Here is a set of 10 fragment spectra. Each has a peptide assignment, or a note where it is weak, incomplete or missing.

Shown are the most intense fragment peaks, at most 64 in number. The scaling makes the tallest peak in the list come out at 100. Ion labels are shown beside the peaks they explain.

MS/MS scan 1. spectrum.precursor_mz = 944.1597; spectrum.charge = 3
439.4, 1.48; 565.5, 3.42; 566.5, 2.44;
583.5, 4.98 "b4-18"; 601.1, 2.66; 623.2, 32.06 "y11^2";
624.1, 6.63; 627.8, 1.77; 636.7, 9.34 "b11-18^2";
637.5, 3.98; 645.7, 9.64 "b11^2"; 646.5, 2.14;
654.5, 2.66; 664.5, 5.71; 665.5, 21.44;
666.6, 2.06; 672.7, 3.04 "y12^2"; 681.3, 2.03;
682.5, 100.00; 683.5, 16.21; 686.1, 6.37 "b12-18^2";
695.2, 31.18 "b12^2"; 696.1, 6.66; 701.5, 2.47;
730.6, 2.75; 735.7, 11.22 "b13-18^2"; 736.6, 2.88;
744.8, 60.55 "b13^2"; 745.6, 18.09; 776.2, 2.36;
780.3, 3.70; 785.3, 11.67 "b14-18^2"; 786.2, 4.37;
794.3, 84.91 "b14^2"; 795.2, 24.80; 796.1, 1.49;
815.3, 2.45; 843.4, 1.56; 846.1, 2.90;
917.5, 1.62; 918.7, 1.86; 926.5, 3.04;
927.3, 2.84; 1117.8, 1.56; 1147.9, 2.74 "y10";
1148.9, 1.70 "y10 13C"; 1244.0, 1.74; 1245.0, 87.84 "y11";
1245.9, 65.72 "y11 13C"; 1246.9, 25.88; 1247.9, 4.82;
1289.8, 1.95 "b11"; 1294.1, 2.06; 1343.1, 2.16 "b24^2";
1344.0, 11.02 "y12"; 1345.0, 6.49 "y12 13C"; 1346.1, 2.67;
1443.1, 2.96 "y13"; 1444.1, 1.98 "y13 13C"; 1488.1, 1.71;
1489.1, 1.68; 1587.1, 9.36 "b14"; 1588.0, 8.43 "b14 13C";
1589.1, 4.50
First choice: RPEW(+31.99)NSDTVTAVVVPPYLNSLDVVK (confidence 20%); else RPEW(+31.99)NSDTVTAVVVPPYINSLDVVK (confidence 20%); else anything else (confidence 60%)
The sequence fits with Ile and with Leu.

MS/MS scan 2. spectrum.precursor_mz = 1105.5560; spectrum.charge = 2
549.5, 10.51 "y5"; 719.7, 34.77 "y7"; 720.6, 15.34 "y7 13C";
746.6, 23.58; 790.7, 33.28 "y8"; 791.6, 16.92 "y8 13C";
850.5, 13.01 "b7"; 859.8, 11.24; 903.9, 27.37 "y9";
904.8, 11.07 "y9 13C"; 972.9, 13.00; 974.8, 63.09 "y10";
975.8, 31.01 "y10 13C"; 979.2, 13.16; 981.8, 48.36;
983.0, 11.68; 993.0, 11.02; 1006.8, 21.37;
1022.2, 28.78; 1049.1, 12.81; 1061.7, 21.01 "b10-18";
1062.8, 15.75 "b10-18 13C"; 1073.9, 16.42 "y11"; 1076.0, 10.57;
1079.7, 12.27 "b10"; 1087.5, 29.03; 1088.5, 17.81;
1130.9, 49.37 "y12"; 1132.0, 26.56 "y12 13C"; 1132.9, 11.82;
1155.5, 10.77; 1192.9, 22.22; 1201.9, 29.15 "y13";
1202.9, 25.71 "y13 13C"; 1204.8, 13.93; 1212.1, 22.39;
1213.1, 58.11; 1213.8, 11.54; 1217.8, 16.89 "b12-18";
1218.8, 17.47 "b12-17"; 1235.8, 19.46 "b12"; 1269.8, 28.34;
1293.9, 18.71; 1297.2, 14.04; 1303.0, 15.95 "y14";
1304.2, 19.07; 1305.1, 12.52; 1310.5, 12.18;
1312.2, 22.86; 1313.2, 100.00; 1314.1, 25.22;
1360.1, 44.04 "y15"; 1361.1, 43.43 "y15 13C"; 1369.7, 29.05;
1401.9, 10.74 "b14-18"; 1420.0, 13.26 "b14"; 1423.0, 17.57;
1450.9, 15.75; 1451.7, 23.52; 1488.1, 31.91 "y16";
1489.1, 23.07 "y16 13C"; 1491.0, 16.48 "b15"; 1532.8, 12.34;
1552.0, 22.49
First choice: MFNDDVQGTAGVALAGLFGAVR isolated at M+1 (confidence 99%)
Matched intensity: 48% | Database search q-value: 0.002

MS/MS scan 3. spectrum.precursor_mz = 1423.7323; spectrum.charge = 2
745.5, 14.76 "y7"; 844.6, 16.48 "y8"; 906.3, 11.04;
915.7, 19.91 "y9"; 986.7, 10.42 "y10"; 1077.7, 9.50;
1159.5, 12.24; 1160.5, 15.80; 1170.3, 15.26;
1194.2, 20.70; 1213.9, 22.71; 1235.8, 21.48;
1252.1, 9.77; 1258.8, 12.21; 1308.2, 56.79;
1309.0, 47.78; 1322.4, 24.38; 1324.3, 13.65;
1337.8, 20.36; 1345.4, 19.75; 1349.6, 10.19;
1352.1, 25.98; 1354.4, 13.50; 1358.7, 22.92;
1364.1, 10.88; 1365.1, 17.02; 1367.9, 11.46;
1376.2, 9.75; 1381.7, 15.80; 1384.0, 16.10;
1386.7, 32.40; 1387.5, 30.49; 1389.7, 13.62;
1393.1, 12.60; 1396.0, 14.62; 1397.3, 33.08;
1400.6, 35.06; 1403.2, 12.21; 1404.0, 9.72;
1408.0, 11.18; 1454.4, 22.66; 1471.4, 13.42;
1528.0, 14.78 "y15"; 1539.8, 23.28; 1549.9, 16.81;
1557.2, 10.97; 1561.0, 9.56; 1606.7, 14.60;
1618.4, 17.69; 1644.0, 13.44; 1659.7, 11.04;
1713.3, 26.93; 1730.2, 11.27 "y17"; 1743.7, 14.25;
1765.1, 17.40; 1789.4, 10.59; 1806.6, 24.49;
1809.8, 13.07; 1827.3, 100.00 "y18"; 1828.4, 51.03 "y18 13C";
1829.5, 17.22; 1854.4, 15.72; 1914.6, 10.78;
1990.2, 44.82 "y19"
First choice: ALC(+57.02)GVANVAYPTTEAELVAAVASGVQQR isolated at M+1 (confidence 50%); else anything else (confidence 50%)

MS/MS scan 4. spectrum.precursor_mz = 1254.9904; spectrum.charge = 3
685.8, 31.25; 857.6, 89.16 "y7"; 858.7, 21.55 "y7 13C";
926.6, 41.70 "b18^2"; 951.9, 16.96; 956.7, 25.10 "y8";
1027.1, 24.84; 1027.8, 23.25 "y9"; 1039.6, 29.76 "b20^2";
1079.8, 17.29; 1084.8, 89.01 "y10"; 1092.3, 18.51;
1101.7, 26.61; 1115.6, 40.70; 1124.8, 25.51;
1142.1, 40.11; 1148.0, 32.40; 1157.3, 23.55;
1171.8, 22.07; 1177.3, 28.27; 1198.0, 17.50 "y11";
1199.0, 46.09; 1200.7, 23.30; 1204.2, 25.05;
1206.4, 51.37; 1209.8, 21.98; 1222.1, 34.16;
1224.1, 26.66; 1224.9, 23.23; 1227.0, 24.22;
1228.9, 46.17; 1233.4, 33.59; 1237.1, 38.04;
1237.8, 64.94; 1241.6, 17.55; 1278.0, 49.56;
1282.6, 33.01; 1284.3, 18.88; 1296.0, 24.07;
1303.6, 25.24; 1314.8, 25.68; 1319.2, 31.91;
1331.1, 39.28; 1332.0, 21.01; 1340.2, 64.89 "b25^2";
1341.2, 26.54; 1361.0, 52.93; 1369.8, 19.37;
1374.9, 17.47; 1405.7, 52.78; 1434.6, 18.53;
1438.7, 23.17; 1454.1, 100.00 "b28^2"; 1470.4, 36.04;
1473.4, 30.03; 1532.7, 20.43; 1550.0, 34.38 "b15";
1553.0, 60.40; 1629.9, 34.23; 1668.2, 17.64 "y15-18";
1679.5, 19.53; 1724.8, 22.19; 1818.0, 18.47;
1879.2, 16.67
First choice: LVAGN(+0.98)TSTGIYKDDLQSSPEVFIEIGAVPELLEEK (confidence 45%); else LVAGNTSTGIYKDDLQSSPEVFIEIGAVPELLEEK isolated at M+1 (confidence 25%); else LVAGNTSTGIYKDDLQ(+0.98)SSPEVFIEIGAVPELLEEK (confidence 15%); else anything else (confidence 15%)
Either deamidation, or the instrument picked a heavier isotope.

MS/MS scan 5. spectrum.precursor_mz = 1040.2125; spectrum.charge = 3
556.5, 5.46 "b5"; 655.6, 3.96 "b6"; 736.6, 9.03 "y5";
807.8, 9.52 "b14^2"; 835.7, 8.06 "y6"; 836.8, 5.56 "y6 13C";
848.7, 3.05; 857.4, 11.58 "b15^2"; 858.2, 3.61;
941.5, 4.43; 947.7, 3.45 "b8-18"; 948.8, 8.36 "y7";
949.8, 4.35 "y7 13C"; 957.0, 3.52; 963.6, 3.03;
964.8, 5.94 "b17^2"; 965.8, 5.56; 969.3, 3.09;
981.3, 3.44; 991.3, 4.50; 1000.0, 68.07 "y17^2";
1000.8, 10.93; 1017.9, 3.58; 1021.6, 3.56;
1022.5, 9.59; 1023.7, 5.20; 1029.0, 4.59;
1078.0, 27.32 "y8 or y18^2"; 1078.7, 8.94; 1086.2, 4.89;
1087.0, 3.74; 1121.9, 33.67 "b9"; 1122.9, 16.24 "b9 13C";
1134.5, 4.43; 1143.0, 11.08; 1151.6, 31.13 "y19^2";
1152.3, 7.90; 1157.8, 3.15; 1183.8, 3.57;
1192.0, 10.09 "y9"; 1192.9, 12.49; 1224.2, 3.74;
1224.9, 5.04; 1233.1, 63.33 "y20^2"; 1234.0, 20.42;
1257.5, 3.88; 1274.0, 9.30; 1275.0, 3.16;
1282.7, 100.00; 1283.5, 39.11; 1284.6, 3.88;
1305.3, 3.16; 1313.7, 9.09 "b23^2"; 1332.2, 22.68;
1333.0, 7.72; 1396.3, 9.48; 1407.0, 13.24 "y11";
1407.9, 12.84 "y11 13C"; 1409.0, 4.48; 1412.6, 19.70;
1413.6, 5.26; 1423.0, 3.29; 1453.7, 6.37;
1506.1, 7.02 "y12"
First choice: TLNQVVYFRPPANIVSQNEIVELW(+31.99)EK (confidence 85%); else anything else (confidence 15%)
Error: +0.7 ppm | Matched intensity: 48% | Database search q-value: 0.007

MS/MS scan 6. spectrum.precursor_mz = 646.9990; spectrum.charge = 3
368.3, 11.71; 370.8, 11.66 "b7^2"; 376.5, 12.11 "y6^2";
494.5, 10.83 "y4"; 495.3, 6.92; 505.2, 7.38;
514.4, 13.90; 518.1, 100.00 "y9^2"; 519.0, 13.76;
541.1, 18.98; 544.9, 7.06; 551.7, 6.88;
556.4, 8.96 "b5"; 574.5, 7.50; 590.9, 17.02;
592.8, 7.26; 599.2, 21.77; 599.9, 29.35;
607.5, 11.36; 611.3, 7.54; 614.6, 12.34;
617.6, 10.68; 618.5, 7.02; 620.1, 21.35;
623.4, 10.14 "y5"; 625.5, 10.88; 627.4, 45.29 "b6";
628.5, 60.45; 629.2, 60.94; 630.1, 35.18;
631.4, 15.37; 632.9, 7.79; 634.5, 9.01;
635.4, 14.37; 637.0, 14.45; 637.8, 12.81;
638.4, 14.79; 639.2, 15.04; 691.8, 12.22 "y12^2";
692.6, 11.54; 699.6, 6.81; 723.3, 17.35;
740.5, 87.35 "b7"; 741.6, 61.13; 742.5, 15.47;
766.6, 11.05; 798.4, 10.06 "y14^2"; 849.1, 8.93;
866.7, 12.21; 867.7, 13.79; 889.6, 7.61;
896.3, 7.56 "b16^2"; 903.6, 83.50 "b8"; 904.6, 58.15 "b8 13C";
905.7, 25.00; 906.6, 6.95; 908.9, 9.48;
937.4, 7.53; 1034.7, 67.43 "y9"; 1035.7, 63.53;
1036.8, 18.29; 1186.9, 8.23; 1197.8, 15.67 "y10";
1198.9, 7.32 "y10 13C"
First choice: RANVDAIYPADKESPYK isolated at M+2 (confidence 99%)
Matched intensity: 40%

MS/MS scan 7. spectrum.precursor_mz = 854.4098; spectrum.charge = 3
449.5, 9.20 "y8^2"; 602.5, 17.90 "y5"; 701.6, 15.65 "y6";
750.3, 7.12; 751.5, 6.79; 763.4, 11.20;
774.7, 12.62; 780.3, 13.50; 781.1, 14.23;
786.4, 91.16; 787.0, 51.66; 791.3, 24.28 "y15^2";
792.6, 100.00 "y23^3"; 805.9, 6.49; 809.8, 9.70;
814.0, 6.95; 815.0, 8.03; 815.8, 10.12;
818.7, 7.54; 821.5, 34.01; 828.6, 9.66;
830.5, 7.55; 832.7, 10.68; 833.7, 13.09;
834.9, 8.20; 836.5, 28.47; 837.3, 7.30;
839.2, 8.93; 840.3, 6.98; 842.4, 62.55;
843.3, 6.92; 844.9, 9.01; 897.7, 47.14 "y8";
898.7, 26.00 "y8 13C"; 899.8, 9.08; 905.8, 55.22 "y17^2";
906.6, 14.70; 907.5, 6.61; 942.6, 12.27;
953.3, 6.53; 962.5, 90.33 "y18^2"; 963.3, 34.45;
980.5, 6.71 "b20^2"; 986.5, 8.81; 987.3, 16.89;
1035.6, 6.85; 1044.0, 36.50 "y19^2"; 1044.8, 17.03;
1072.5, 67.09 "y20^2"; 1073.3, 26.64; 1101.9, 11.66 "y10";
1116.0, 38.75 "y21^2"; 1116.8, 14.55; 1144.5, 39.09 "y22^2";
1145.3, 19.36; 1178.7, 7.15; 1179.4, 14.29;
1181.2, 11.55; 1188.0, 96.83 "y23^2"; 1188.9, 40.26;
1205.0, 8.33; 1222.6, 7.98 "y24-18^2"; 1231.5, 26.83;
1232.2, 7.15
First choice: VSSGSGYLN(+0.98)DGSSFTGFPVVGFNHK (confidence 65%); else VSSGSGYLNDGSSFTGFPVVGFN(+0.98)HK (confidence 25%); else anything else (confidence 10%)
Protein: L-gulonolactone oxidase (SELMODRAFT_97935, D8RNQ7)

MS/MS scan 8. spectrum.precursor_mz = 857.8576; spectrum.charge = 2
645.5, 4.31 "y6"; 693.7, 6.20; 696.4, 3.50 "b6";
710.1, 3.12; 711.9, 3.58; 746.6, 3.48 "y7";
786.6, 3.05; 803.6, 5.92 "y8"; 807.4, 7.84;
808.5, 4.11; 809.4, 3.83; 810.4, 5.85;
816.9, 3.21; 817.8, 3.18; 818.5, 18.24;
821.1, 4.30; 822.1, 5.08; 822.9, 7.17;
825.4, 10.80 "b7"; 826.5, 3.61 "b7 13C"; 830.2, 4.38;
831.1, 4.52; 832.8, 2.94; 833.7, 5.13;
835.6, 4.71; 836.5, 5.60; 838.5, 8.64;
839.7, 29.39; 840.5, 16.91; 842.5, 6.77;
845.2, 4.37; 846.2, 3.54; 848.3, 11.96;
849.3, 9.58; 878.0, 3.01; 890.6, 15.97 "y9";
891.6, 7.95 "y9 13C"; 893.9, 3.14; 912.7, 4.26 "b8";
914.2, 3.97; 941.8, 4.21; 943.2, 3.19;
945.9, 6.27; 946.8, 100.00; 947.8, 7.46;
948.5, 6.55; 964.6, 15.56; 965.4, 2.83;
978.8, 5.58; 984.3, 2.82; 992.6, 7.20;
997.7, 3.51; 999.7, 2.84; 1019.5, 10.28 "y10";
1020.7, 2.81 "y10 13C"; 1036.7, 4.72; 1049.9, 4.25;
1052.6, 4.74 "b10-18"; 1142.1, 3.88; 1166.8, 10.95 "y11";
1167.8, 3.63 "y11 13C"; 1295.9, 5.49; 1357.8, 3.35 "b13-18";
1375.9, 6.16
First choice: GSQFEFESGTSM(+15.99)ASPH (confidence 99%)
Error: +3.8 ppm | Matched intensity: 19% | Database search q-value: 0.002

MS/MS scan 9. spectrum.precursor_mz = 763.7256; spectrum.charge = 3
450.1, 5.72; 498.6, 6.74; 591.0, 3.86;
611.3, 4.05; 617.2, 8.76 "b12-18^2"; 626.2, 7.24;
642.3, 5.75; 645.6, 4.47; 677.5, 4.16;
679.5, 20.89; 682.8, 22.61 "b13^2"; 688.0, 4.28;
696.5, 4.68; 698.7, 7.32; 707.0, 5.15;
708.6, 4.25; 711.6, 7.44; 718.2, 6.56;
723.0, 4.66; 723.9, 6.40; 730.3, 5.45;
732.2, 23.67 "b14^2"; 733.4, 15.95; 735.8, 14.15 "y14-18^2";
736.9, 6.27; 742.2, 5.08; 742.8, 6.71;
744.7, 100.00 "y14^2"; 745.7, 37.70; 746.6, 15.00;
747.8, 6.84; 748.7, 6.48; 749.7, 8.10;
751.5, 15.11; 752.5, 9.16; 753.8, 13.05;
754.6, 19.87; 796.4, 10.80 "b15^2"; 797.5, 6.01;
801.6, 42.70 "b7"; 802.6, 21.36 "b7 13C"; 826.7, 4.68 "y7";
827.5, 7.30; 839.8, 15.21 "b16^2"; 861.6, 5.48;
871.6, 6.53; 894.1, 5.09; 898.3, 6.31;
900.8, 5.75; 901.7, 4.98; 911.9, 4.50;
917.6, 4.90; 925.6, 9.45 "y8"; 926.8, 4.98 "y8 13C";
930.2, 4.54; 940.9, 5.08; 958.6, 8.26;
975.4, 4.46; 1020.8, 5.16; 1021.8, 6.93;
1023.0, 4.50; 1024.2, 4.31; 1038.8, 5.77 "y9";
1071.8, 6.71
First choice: DEGRFPVPPPSALVQSFDTTK isolated at M+1 (confidence 98%)
Matched intensity: 42% | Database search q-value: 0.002 | Protein: VDE lipocalin domain-containing protein (SELMODRAFT_182267, D8SSC3)

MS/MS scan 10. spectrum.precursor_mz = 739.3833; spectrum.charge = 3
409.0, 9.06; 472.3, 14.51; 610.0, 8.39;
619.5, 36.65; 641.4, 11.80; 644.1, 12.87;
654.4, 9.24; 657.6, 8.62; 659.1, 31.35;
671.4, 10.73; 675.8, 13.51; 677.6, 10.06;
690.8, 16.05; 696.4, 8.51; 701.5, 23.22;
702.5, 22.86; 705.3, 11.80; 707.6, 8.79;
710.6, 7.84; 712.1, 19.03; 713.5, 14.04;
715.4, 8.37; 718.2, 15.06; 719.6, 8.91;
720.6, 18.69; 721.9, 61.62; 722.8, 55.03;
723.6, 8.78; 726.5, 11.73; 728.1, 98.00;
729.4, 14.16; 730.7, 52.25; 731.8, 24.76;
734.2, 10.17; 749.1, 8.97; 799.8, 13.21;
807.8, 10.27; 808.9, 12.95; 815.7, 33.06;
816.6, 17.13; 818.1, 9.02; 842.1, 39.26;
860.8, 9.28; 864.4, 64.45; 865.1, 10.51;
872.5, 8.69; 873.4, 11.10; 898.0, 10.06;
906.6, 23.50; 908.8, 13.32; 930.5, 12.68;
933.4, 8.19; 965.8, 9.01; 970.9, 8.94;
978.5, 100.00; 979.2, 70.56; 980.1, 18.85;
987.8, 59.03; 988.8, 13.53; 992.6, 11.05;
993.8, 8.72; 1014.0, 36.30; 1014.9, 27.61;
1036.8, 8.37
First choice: no reliable match

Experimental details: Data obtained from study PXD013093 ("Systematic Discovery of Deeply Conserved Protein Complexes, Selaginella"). Sample origin: Selaginella moellendorffii. Protein digestion was performed with trypsin. Mass spectrometer used: Orbitrap Fusion Lumos. MS2 resolution: low (0.5 m/z tolerance).